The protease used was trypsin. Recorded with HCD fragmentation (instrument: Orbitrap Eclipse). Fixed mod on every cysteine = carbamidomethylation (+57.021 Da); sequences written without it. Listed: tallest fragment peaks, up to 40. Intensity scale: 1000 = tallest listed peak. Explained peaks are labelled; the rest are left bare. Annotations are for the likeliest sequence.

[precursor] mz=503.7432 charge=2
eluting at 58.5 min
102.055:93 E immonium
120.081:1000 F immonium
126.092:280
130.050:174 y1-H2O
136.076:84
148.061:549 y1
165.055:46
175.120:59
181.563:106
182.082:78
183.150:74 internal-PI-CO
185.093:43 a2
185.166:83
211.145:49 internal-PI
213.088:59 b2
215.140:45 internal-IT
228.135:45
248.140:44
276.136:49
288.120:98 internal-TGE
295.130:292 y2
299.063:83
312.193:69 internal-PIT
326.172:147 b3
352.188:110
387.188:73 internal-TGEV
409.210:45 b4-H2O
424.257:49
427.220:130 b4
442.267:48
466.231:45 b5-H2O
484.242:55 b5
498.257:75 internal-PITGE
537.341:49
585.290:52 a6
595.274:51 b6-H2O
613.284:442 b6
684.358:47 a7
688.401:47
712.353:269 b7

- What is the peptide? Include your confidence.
  DPITGEVFE
Match confidence: high, 99%